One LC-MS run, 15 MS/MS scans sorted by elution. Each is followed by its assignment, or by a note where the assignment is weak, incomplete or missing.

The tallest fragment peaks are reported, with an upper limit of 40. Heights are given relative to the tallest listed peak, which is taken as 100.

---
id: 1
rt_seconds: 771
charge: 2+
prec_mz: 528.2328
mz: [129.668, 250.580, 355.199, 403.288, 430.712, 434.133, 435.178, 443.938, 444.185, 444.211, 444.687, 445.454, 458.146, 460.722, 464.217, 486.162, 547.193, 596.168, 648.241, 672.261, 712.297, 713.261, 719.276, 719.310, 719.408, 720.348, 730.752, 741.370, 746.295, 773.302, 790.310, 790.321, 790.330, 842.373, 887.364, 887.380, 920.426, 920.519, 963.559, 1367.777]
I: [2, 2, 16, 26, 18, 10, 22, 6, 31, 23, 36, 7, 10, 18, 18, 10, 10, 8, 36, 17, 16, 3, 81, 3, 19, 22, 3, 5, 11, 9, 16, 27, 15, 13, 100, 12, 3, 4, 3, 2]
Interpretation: PAPAATY(ph)ER
Estimated confidence: very strong
Monoisotopic mass: 1054.4485 Da
Mass error: +2.4 ppm
Protein's organism: Homo sapiens
Observed mass: 1054.451 Da
Assigned peaks:
ion	m/z
y7-H2O++	435.178
y7++	444.185
y3	547.193
y4	648.241
y5	719.276
y6	790.310
y7	887.364

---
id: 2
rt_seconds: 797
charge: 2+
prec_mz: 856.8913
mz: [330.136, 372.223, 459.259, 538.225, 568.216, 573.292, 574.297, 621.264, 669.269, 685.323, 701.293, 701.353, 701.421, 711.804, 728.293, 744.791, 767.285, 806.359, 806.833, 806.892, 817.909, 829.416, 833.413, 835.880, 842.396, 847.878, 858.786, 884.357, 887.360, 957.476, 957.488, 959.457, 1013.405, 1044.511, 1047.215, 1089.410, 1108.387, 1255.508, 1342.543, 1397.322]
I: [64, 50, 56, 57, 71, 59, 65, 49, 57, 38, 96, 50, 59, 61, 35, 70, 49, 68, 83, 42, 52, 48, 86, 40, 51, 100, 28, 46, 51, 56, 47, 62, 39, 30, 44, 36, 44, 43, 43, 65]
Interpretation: TPVQY(ph)SQQQNSPQK
Estimated confidence: strong
Other possibilities: T(ph)PVQYSQQQNSPQK - very weak
Monoisotopic mass: 1711.7567 Da
Mass error: +6.6 ppm
Protein's organism: Homo sapiens
Observed mass: 1711.768 Da
Assigned peaks (top candidate):
ion	m/z
y3	372.223
y4	459.259
int(PVQY(ph))	568.216
y5	573.292
b5	669.269
y6	701.353
y13++	806.359
y7	829.416
precursor-H2O++	847.878
b7	884.357
y8	957.476
y9	1044.511

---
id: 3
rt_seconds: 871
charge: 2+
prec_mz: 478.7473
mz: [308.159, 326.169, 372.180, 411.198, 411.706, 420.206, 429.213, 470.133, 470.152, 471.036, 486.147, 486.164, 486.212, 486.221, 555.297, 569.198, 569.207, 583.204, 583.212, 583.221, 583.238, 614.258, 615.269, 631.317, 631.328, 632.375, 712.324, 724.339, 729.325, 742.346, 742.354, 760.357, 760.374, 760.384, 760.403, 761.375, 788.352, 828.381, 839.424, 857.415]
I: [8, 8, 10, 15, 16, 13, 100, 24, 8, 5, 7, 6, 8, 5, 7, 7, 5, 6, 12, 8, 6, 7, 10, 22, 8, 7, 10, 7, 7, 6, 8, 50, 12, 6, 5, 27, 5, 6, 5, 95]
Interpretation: VPEY(ph)IKK
Estimated confidence: very strong
Monoisotopic mass: 955.4780 Da
Mass error: +2.2 ppm
Protein's organism: Homo sapiens
Observed mass: 955.480 Da
Assigned peaks:
ion	m/z
b3-H2O	308.159
b3	326.169
y6-H2O++	420.206
y6++	429.213
int(PEY(ph))	470.133
int(EY(ph)I)	486.164
b4	569.198
int(PEY(ph)I)	583.212
int(EY(ph)IK)	614.258
y4	631.317
y5-H2O	742.354
y5	760.357
y6	857.415

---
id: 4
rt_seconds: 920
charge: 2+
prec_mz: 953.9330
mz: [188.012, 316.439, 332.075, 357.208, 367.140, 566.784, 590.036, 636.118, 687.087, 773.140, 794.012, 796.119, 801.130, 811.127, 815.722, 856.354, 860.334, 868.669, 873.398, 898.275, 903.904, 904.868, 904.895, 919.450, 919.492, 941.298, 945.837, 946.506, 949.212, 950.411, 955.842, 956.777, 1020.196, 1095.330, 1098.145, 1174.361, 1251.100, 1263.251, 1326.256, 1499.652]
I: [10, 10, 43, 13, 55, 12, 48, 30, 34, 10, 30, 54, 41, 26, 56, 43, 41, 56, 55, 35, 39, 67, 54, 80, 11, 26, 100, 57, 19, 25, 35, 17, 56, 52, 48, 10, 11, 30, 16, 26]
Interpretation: QAMKEMSIDQAKY(ph)QR
Estimated confidence: weak
Observed mass: 1905.851 Da
Assigned peaks:
ion	m/z
y6	873.398
b8	919.450

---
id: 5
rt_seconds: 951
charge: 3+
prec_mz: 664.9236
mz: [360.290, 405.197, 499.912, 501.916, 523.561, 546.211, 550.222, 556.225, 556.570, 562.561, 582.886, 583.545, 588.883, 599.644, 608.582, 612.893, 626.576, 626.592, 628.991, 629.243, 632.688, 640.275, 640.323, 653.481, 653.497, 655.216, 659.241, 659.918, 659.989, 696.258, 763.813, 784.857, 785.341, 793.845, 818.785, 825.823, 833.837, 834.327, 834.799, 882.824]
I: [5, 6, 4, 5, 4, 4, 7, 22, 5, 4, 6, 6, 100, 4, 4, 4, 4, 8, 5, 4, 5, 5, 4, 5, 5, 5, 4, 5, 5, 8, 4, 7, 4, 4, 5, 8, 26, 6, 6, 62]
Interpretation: DLPAQRGEES(ph)S(ph)EEEEK
Estimated confidence: weak
Observed mass: 1991.749 Da
Assigned peaks:
ion	m/z
y3	405.197
y14+++	588.883
y15+++	626.576
precursor-NH3+++	659.241
y14-H3PO4++	833.837
y14++	882.824

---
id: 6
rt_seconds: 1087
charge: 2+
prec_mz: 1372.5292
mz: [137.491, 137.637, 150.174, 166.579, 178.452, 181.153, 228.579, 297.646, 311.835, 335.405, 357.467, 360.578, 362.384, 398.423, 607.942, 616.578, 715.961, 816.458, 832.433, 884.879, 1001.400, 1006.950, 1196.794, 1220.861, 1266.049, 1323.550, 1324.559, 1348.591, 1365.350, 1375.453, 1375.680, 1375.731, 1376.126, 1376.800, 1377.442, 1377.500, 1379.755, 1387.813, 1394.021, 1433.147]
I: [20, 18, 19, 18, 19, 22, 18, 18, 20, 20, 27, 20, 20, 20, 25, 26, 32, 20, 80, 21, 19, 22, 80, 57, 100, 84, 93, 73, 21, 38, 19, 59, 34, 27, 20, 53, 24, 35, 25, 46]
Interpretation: unassigned
Observed mass: 2743.044 Da

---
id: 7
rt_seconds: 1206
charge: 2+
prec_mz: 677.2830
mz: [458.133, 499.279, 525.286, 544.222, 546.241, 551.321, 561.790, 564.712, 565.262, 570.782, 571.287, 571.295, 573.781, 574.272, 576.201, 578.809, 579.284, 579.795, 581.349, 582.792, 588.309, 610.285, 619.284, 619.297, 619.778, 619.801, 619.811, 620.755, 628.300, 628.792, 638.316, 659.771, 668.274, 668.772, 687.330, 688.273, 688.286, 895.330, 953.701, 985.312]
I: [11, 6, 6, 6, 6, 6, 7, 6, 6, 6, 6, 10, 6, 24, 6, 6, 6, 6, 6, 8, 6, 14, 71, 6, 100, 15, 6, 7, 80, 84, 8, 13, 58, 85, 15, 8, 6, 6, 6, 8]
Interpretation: QKLS(ph)EC(cam)S(ph)LTK
Estimated confidence: weak
Other possibilities: QKLS(ph)EC(cam)SLT(ph)K - very weak
Observed mass: 1352.551 Da
Assigned peaks (top candidate):
ion	m/z
precursor-H3PO4++	628.300
precursor-H2O++	668.274
precursor-NH3++	668.772
y5	688.273
b7-H3PO4	895.330

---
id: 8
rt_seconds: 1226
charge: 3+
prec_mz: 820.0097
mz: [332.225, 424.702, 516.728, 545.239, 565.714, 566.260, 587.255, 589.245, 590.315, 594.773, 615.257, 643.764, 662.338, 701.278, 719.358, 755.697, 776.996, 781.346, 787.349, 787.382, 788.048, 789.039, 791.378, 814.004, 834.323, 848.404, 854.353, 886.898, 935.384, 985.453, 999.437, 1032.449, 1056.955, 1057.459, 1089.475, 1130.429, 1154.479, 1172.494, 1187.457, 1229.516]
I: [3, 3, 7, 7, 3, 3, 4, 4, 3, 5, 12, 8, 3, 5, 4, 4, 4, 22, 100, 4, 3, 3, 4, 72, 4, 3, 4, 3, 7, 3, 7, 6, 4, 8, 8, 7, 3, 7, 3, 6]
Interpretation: GGEASRVDGAS(ph)VGEEEEEGKEEK
Estimated confidence: very weak
Other possibilities: GGEAS(ph)RVDGASVGEEEEEGKEEK - very weak
Observed mass: 2457.007 Da
Assigned peaks (top candidate):
ion	m/z
y7++	424.702
y9-NH3++	545.239
y5	590.315
y6	719.358
precursor-H3PO4+++	787.349
precursor-H2O+++	814.004
y7	848.404
y21++	1172.494
precursor++	1229.516

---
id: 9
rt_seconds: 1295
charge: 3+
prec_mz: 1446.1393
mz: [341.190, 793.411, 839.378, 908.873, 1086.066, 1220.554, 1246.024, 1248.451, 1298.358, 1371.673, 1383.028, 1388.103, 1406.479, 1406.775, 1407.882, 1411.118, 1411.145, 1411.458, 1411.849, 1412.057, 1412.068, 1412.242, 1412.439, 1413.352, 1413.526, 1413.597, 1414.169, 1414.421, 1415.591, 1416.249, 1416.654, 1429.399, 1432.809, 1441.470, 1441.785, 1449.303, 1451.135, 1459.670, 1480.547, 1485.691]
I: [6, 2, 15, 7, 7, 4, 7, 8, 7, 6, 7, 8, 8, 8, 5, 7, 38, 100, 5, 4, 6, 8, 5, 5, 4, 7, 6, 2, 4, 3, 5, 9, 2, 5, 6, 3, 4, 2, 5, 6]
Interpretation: unknown
Observed mass: 4335.396 Da

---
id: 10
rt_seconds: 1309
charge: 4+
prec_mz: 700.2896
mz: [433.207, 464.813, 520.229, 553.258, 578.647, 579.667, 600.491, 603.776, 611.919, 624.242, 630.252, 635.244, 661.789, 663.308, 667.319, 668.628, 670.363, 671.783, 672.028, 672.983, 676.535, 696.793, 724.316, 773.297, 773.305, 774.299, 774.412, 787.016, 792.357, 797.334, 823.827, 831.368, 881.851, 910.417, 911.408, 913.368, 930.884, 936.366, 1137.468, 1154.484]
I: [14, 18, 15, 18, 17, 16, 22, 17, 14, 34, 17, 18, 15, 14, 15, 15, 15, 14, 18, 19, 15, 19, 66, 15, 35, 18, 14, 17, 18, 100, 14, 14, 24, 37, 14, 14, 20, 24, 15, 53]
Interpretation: unassigned
Observed mass: 2797.129 Da

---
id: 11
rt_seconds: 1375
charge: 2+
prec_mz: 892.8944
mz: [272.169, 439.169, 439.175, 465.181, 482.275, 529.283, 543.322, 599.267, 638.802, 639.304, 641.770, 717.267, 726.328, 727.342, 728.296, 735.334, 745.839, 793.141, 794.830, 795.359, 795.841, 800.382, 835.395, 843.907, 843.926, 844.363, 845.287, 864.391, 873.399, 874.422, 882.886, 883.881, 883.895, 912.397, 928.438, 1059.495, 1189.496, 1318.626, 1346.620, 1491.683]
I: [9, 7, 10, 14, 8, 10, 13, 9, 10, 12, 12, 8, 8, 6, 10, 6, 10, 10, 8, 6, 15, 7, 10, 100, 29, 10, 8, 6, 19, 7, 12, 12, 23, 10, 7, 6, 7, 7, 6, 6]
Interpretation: PVVDGEEGEPHSIS(ph)PR
Estimated confidence: moderate
Observed mass: 1783.774 Da
Assigned peaks:
ion	m/z
y2	272.169
y3	439.169
y12-H3PO4++	638.802
y12-H3PO4++ iso1	639.304
b7	726.328
y14-H3PO4++	745.839
y14++	794.830
precursor-H3PO4++	843.907
y15++	844.363
y7	873.399
precursor-H2O++	883.895
b9	912.397
a13	1318.626
b13	1346.620

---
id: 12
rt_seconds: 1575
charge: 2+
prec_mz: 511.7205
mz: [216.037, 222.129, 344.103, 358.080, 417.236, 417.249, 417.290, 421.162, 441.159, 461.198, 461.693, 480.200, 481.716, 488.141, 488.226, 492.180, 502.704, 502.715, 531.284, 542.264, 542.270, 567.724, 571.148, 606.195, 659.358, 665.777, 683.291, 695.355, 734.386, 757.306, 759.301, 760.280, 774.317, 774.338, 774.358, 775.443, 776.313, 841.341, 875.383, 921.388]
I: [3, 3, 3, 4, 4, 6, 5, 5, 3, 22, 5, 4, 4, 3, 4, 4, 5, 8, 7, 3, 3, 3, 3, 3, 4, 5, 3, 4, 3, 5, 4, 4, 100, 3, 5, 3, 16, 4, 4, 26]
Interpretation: not identified
Observed mass: 1021.426 Da

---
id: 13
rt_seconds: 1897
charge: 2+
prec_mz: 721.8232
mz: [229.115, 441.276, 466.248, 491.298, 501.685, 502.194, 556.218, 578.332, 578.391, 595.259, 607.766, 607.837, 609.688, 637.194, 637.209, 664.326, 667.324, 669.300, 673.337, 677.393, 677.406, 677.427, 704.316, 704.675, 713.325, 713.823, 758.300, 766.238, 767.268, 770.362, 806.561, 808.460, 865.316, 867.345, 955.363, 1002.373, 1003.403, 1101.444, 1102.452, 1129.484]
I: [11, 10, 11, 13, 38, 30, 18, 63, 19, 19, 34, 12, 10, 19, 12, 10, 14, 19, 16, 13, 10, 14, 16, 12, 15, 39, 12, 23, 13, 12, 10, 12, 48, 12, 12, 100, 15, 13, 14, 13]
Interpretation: DLLVHVEY(ph)C(cam)SK
Estimated confidence: very strong
Monoisotopic mass: 1441.6313 Da
Mass error: +0.4 ppm
Protein's organism: Homo sapiens
Observed mass: 1441.632 Da
Assigned peaks:
ion	m/z
b2	229.115
b4	441.276
y7++	501.685
b5	578.332
y9++	607.766
y4	637.209
b6	677.393
y5	766.238
y6	865.316
y7	1002.373
y8	1101.444
y8 iso1	1102.452

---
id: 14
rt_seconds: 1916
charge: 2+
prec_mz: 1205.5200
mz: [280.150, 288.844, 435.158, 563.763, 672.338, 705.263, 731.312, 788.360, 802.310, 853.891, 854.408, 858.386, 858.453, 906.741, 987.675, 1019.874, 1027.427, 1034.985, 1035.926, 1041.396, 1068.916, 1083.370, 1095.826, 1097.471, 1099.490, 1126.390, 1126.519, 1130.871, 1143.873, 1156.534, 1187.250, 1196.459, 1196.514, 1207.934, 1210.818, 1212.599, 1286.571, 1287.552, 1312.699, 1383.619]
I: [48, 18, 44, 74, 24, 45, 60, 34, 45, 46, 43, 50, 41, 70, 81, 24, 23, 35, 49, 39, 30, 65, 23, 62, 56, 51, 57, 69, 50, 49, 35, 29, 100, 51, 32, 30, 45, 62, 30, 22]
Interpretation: VY(ph)FQSPPGAAGEGPGGADDEGPVR
Estimated confidence: strong
Other possibilities: VYFQS(ph)PPGAAGEGPGGADDEGPVR - very weak
Monoisotopic mass: 2409.0274 Da
Mass error: -0.8 ppm
Protein's organism: Homo sapiens
Observed mass: 2409.025 Da
Assigned peaks (top candidate):
ion	m/z
y12++	563.763
y6	672.338
b5	705.263
b6	802.310
y8	858.386
b9	1027.427
y12	1126.519
precursor-H3PO4++	1156.534
precursor-H2O++	1196.514
y15	1383.619

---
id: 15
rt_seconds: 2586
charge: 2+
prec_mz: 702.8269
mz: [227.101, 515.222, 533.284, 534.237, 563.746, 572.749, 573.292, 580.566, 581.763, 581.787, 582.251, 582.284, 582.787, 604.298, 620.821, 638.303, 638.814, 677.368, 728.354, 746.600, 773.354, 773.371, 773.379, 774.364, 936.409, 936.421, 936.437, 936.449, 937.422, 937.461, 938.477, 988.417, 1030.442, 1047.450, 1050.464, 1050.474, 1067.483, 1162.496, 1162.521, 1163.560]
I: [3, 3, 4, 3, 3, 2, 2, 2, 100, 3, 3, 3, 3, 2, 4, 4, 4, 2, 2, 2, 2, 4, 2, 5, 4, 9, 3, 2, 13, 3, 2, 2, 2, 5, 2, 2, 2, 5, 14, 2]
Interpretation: ELPEYY(ph)ELIR
Estimated confidence: strong
Other possibilities: ELPEY(ph)YELIR - very weak
Monoisotopic mass: 1403.6374 Da
Mass error: +1.3 ppm
Observed mass: 1403.639 Da
Assigned peaks (top candidate):
ion	m/z
int(PE)	227.101
y8-H2O++	572.749
y8++	581.763
y9++	638.303
y5	773.354
y6	936.421
y7-H2O	1047.450
y8	1162.521

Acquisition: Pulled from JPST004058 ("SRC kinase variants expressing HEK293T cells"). The biological material was derived from Homo sapiens. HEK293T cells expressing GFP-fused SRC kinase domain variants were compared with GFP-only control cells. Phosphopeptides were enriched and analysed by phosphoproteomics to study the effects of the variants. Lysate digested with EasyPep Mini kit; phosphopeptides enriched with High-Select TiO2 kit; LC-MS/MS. Sample details: strain: HEK293T; material: cell lysate; extract: TiO2 phosphopeptide enrichment. enzyme=trypsin.